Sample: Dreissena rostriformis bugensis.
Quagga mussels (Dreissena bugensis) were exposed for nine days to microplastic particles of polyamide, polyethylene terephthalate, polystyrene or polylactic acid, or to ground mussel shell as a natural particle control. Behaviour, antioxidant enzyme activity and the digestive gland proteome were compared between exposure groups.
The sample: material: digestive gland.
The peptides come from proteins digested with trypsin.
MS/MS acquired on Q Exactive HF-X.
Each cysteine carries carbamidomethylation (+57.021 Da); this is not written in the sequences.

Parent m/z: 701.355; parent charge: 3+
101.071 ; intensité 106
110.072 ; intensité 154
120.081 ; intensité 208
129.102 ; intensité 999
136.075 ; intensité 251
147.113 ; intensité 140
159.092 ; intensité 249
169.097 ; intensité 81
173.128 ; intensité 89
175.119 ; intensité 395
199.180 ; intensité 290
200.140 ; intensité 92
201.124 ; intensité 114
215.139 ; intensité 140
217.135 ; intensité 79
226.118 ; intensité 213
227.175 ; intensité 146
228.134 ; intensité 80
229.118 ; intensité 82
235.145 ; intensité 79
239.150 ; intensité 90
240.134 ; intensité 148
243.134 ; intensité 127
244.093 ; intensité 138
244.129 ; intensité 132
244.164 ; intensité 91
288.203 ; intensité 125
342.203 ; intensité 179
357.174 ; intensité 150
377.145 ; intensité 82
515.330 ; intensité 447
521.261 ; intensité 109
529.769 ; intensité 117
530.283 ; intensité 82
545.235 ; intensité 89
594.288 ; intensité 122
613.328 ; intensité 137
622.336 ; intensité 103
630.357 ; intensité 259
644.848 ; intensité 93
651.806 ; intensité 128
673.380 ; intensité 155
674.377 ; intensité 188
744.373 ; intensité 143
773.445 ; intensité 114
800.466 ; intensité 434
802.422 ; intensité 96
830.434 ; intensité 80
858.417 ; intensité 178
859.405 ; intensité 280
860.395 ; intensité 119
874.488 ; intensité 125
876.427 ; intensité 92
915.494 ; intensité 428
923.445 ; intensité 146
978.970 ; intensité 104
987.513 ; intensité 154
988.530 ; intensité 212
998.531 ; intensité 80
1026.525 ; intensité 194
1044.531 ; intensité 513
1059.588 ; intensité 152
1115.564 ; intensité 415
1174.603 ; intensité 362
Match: KQNELMDKAEDVADQVLR [0.99]
Modified residues: none | Chemical formula: C87H148N26O32S | Calculated monoisotopic mass: 2101.0474 Da | Bonds covered: 12 of 17 | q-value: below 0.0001 | Protein: Surfeit locus protein 4 (DPMN_049059, A0A9D4DCS6) | Location: 3-20 | Order not fixed by the main ion series: K1-Q2, N3-L5, V12-A13, Q15-V16
Explained peaks:
- imm(Q), 101.07
- b2-H2O++, 120.08
- y1, 175.12
- internal KA, 200.14
- internal EL-CO, 215.14
- internal QV, 228.13
- b2-H2O, 239.15
- b2-NH3, 240.13
- internal EL, 243.13
- internal NE, 244.09
- internal DK, 244.13
- y2, 288.20
- internal NEL, 357.17
- y4, 515.33
- b9-NH3++, 521.26
- b9++, 529.77
- b10++, 594.29
- b5, 613.33
- y11++, 622.34
- y5, 630.36
- b11++, 651.81
- b6, 744.37
- y7, 800.47
- b7, 859.41
- y8, 915.49
- y16++, 923.45
- y17-NH3++, 978.97
- y9-H2O, 1026.53
- y9, 1044.53
- y10, 1115.56